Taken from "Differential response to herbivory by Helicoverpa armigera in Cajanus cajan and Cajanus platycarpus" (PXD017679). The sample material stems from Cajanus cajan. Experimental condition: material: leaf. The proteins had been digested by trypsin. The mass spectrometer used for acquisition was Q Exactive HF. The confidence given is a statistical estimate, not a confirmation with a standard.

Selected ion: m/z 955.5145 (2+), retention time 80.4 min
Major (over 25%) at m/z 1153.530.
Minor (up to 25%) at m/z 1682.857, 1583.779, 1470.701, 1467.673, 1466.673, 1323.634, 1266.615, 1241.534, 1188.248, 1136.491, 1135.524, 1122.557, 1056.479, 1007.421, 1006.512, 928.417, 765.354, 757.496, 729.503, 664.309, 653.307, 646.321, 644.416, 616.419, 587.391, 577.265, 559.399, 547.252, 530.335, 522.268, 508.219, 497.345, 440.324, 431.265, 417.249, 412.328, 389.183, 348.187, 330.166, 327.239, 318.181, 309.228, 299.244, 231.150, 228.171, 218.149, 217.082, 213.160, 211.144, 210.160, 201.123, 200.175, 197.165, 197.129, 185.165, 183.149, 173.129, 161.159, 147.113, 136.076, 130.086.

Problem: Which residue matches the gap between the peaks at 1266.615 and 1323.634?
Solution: Taking the difference yields 57.019, in agreement with glycine (G), residue mass 57.021.

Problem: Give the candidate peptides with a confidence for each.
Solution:
#1 KVVIFGLPGAYTGVC(cam)SNK | 99%

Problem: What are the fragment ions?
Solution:
ion	m/z
y1	147.113
y3	348.187
y4	508.219
y6	664.309
y7	765.354
y8	928.417
y10	1056.479
y11	1153.530
y11++	577.265
y12	1266.615
y13	1323.634
y14	1470.701
y15	1583.779
y16	1682.857
b2	228.171
b3	327.239
b4	440.324
b5	587.391
b6	644.416
b7	757.496
y1-NH3	130.086
y11-H2O	1135.524
y11-NH3	1136.491
b2-H2O	210.160
b2-NH3	211.144
b3-H2O	309.228
a2	200.175
a3	299.244
a4	412.328
a5	559.399
a6	616.419
a7	729.503
internal-VI-CO	185.165
internal-VI	213.160
internal-IFG	318.181
internal-PGAY	389.183
internal-VIFG	417.249
internal-IFGL	431.265
internal-PGAYTG	547.252
imm Y	136.076

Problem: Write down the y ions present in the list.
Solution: y1, y3, y4, y6, y7, y8, y10, y11, y12, y13, y14, y15 and y16.

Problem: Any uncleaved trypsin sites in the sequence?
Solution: 1; cleavage was missed after K1.

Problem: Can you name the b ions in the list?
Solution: b2, b3, b4, b5, b6 and b7.

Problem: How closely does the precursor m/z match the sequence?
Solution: That is an error of +0.7 ppm, since the calculated m/z is 955.5139.